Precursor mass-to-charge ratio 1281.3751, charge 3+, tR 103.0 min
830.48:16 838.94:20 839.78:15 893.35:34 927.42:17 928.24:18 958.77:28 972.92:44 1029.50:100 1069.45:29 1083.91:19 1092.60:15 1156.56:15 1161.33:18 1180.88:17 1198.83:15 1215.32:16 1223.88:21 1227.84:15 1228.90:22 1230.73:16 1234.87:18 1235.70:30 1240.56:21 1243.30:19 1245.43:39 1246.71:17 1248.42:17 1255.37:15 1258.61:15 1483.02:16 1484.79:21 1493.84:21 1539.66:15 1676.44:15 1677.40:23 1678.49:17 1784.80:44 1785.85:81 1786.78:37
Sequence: [+229.1629]-LTISPDYAYGATGHPGIIPPN[+0.9840]ATLVFDVELLK[+229.1629], 50%; alternatively [+229.1629]-LTISPDYAYGATGHPGIIPPNATLVFDVELLK[+229.1629] selected as M+1, 10%; alternatively something unlisted, 40%
Measured neutral mass: 3841.103 Da
Peak annotations for the first candidate: [(830.48, "y5"), (838.94, "b14 2+ or y22-H2O 3+"), (893.35, "y14 2+"), (972.92, "b17 2+"), (1029.50, "b18 2+"), (1083.91, "y18 2+"), (1092.60, "y7"), (1180.88, "y20 2+"), (1235.70, "b9-H2O"), (1484.79, "y26-H2O 2+"), (1493.84, "y26 2+"), (1539.66, "b13"), (1677.40, "b30 2+"), (1785.85, "y14"), (1786.78, "y14 isotope")]

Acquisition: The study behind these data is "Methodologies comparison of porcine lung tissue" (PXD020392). The sample was sourced from Sus scrofa domesticus. Experimental condition: material: lung tissue; tmt mix: control and hydrogen sulfide inhalation lung samples; fraction: fraction 4. Cleaved with trypsin. Data were collected with CID fragmentation on Orbitrap Fusion Lumos. Fragment tolerance: 0.5 m/z.